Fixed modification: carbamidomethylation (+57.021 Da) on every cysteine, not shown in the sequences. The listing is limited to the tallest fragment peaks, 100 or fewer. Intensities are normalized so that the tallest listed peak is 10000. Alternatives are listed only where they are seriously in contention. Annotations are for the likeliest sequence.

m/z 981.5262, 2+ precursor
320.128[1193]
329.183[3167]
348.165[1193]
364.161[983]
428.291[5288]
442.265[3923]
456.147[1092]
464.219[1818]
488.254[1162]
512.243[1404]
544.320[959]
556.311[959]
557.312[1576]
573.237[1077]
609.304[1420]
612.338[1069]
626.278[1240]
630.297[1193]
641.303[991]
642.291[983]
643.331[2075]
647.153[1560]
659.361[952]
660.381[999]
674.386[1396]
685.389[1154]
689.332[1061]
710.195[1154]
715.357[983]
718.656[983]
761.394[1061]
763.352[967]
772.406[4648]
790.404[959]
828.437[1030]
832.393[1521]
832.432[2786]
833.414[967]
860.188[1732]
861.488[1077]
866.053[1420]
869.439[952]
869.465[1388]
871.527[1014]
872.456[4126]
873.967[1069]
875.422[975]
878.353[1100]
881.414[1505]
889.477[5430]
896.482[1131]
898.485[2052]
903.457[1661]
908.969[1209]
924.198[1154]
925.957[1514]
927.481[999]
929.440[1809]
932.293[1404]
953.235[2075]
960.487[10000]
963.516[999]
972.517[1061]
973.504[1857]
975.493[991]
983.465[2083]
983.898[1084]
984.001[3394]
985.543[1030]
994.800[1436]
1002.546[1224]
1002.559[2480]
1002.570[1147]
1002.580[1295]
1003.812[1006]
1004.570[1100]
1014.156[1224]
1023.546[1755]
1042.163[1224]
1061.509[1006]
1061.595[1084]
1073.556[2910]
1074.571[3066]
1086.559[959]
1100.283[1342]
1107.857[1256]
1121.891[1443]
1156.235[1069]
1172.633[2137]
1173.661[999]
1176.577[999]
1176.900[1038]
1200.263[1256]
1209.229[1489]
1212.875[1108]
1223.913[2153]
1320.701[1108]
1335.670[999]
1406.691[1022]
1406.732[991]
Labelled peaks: 428.291 y4, 685.389 y7 +GAE, 832.432 y8 +M(+15.99), 903.457 y9 +A, 960.487 y10 +G, 1073.556 y11 +I, 1172.633 y12 +V, 1406.732 y14 +SF, 873.967 y17(2+) +LIN, 329.183 b3 +NTL, 442.265 b4 +I, 556.311 b5 +N, 643.331 b6 +S, 790.404 b7 +F, 889.477 b8 +V, 1002.559 b9 +I, 896.482 y10-CH4SO, 772.406 b7-H2O, 872.456 b8-NH3, 985.543 b9-NH3, 972.517 precursor-H2O(2+)
Peptide call: NTLINSFVIGAM(+15.99)GAEPALK (prob. 0.99)
Mass error: +4.4 ppm
Intensity explained: 37%
Bond coverage: 12 of 18
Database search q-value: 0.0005
Protein match: DRTGG domain-containing protein (NEF87_001704, A0ABY6HSH7)
Organism: Candidatus Lokiarchaeum
Stretches of unproven order: N1-T2, G13-E15, P16-K19

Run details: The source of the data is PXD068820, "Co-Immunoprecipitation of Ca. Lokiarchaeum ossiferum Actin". The analysed material came from Candidatus Lokiarchaeum ossiferum. Digest: trypsin. Analysis was carried out on timsTOF HT.